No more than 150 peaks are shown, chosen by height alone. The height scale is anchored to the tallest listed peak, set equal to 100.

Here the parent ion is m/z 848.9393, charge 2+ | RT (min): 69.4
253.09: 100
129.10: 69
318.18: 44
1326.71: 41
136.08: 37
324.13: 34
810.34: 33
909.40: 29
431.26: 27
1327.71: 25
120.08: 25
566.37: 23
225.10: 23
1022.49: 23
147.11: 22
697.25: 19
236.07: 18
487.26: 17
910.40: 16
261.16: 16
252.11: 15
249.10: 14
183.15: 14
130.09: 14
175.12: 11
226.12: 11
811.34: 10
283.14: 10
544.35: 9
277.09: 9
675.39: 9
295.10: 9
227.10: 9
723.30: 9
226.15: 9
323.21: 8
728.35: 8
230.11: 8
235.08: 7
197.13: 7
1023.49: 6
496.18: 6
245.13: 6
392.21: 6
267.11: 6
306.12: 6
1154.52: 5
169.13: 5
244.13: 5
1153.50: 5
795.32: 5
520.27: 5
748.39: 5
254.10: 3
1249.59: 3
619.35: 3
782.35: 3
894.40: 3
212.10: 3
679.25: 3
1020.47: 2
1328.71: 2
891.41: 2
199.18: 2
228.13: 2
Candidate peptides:
1) DHAD[Carbamidomethyl]SNIVIMLIGNK [fairly confident]
Modifications: carbamidomethylation on D4 | Error: +1.6 ppm | Matched intensity: 58% | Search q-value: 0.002 | Neutral mass: 1695.864 Da | Order not shown by the fragments: D1-H2, S5-N6
Peak labels: y1-H2O = 129.10, y1-NH3 = 130.09, y1 = 147.11, a2 = 225.10, int. NI = 228.13, b2-H2O = 235.08, y2-NH3 = 244.13, int. IM = 245.13, b2 = 253.09, b2 M+1 = 254.10, y2 = 261.16, b3-H2O = 306.12, y3 = 318.18, b3 = 324.13, y4 = 431.26, b4 = 496.18, y5 = 544.35, y6 = 675.39, b6-H2O = 679.25, b6 = 697.25, a7 = 782.35, b7 = 810.34, b7 M+1 = 811.34, b8 = 909.40, b8 M+1 = 910.40, b9 = 1022.49, b9 M+1 = 1023.49, b11-NH3 = 1249.59

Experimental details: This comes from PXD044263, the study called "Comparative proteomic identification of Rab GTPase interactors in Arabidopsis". This sample is of Arabidopsis thaliana origin. Experimental condition: strain: Col-0; material: roots; treatment: naphthyl acetic acid; dose: 5 µM; time: 3 days after treatment (17 days growth); medium: 0.3x Murashige and Skoog, 1% sucrose, liquid; extract: anti-GFP co-immunoprecipitation of crosslinked microsomes. Proteolysis was carried out with trypsin. Source instrument: Q Exactive.